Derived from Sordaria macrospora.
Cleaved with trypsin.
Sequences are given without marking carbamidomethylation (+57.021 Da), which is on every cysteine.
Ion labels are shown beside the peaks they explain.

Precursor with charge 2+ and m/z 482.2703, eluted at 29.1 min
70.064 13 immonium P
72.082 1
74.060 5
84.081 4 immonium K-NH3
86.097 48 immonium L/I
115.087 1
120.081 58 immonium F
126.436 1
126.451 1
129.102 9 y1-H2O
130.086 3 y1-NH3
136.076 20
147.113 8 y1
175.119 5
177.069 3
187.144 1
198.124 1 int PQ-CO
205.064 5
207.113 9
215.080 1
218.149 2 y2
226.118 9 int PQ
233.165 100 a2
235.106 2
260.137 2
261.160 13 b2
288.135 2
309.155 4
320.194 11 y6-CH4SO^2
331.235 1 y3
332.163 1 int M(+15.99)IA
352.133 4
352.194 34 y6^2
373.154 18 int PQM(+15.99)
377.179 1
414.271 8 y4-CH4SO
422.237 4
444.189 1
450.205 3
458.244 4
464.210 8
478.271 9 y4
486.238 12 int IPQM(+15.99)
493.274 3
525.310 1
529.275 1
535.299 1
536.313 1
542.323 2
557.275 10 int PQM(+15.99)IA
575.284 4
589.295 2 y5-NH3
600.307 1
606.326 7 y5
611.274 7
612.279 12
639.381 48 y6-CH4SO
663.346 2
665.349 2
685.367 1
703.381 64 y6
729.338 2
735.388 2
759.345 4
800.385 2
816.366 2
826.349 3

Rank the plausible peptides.
FIPQM(+15.99)IAK
Estimated probability: 99%
Further peaks fit a co-eluting peptide: M(+15.99)GFFSSDR/2 at m/z 481.71, with y1 (175.119) | b2 (205.064) | b3 (352.133) | y3 (377.179) | y4 (464.210) | y5 (611.274)